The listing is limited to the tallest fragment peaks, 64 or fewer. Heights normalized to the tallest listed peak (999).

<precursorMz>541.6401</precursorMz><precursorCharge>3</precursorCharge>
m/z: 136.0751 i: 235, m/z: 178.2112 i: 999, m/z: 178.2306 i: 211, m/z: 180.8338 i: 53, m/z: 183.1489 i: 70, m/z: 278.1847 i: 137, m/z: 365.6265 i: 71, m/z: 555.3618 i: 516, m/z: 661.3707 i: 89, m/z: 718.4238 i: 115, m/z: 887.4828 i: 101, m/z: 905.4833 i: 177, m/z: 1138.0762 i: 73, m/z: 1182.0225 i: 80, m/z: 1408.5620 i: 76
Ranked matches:
1) K[+114.0429]LFGTPFYPLIGR, strong
Elemental formula: C79H119N19O18; Error: +0.3 ppm; Matched intensity: 46%; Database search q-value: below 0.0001; Source protein: Terminal uridylyltransferase 4 (TUT4, Q5TAX3); Neutral mass: 1621.898 Da
Ions assigned:
* 555.3618 = y5
* 136.0751 = immonium Y
* 905.4833 = b7
* 278.1847 = y5^2
* 718.4238 = y6
* 887.4828 = b7-H2O
* 661.3707 = b5

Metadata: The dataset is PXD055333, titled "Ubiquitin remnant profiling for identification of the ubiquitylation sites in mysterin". The origin of the sample is Homo sapiens. Sample details: strain: HEK293T; material: cells; genotype: mysterin RING finger mutant (H4014N) overexpression; extract: K-ε-GG ubiquitin remnant peptide enrichment. Protein digestion was performed with trypsin. Data were collected with HCD fragmentation on Orbitrap Fusion Lumos.